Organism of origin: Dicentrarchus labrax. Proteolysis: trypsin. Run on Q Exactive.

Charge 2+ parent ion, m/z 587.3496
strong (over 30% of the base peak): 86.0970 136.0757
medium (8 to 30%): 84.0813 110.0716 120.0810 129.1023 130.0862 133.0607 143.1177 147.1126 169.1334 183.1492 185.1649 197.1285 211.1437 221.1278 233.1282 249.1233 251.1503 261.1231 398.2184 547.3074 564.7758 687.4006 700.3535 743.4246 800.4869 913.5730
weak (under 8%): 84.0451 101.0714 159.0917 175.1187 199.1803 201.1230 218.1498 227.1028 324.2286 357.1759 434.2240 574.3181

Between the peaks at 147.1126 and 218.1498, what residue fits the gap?
They sit 71.0372 apart, and that matches alanine (A) (residue mass 71.0371).

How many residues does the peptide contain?
The peptide is 10 residues long.

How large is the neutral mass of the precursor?
1172.685 Da, found by subtracting 1.00728 from the m/z and multiplying the difference by 2.

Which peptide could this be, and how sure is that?
YPLLLENIAK
Posterior probability: 0.99

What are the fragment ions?
Imm-E-H2O 84.0451, Imm-K-NH3 84.0813, Imm-L/I 86.0970, y1-H2O 129.1023, y1-NH3 130.0862, Imm-Y 136.0757, y1 147.1126, PL-CO internal 183.1492, y2-NH3 201.1230, PL internal 211.1437, y2 218.1498, a2 233.1282, b2 261.1231, PLL internal 324.2286, LEN internal 357.1759, y5 574.3181, y6 687.4006, y7 800.4869, y8 913.5730

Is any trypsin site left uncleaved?
Zero missed sites.

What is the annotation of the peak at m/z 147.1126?
Identity of m/z 147.1126: y1 - the last residue (K), charge 1+.

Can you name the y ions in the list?
y1, y2, y5, y6, y7 and y8.